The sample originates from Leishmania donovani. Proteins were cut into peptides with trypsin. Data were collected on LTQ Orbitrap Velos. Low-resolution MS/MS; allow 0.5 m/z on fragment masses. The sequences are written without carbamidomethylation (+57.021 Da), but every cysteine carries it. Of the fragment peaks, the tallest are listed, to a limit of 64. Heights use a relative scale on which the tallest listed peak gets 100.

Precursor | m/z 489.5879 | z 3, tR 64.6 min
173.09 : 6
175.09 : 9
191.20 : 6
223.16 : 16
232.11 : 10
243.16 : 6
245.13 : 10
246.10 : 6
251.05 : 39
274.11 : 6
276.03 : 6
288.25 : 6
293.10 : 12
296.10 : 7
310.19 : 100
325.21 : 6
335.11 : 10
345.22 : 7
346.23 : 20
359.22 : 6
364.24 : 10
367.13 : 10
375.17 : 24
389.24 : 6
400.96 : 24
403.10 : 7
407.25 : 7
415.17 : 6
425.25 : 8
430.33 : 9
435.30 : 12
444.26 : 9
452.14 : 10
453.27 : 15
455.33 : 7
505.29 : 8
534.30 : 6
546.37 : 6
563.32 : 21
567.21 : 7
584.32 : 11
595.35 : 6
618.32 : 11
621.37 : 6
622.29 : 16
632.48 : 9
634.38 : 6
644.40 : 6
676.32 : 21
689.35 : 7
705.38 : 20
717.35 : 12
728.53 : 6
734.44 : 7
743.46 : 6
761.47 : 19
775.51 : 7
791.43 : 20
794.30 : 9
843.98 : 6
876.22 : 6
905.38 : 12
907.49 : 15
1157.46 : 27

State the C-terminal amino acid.
K (lysine).

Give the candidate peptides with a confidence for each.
{"HLIAQLDNHDYK": "99%"}

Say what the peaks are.
* 310.19 = y2 +YK
* 425.25 = y3 +D
* 251.05 = b2 +HL
* 364.24 = b3 +I
* 435.30 = b4 +A
* 563.32 = b5 +Q
* 905.38 = b8 +LDN
* 1157.46 = b10 +HD
* 293.10 = y2-NH3
* 346.23 = b3-H2O
* 546.37 = b5-NH3
* 223.16 = a2
* 676.32 = y5 or b6
* 791.43 = b7 or y6

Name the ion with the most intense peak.
m/z: 310.19 | Ion: y2 | Description: the last 2 residues (YK), charge 1+